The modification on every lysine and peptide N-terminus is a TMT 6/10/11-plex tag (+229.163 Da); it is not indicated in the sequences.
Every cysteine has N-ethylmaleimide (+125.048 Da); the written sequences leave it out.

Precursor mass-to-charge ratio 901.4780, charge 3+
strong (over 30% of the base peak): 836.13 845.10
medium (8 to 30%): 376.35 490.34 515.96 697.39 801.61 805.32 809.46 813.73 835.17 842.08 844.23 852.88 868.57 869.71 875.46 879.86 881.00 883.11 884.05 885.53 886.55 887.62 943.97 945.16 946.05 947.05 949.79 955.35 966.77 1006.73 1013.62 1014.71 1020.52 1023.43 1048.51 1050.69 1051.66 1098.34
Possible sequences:
- LIMNPSYYSLGDVSQDSINK: 0.90
PTMs: only the fixed ones | Monoisotopic mass: 2701.4039 Da | Error: +3.1 ppm | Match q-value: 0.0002 | Organism: Mus musculus | Order taken from the database: L1-Y7, Y8-V13, S14-Q15, D16-S17
Fragment annotation: 842.08 is b13²⁺; 1050.69 is b17²⁺; 1020.52 is y7; 490.34 is y2; 885.53 is b6 or b14²⁺; 868.57 is b6-NH3; 376.35 is y1; 805.32 is y5; 949.79 is b15²⁺; 1048.51 is b7

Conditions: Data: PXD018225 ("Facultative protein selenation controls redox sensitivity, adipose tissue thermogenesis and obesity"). Source species: Mus musculus. Digestion was done with trypsin. Instrument: LTQ Orbitrap Velos (fragmentation by CID). MS2 resolution: low (0.5 m/z tolerance).